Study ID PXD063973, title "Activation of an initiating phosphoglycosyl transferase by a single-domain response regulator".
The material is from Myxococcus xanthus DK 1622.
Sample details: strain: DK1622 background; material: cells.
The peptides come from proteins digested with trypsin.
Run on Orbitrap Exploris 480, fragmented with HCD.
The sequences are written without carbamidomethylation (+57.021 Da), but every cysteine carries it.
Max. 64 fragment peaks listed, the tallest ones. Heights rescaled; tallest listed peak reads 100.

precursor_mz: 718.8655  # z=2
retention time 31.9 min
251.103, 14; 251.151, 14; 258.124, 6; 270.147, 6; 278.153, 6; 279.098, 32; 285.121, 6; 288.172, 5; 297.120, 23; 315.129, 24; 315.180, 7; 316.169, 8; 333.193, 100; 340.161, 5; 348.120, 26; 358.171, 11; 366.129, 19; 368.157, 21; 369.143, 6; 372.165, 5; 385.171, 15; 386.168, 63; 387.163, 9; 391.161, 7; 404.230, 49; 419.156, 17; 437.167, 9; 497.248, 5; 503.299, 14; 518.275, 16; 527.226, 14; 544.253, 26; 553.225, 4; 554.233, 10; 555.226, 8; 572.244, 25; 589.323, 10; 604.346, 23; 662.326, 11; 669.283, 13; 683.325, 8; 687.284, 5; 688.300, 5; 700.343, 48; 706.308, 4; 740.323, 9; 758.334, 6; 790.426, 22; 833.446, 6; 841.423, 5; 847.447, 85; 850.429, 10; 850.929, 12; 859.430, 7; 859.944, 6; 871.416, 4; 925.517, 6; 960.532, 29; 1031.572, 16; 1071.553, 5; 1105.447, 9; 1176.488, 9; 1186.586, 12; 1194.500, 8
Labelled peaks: 251.151: b2, 1186.586: y9, 662.326: y10²⁺, 278.153: y2, 1071.553: y8
Proposed peptide: LHDFLQYLEMK, 90%
Modified residues: none | Monoisotopic mass: 1435.7170 Da | Share of listed intensity explained: 4% | Backbone bonds with an ion: 4 of 10 | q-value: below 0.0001 | Protein match: Cyclic nucleotide-binding domain protein (MXAN_2702, Q1D8V4) | Neutral mass: 1435.716 Da | Residues the ladder does not order: F4-E9, M10-K11
Likely also present: YDSAPATDGSGTALGWTVAWK (3+, m/z 718.68): 279.098: b2, 333.193: y2, 366.129: b3, 404.230: y3, 437.167: b4, 503.299: y4, 604.346: y5, 706.308: b7, 790.426: y6, 847.447: y7, 960.532: y8, 1031.572: y9, 1194.500: b13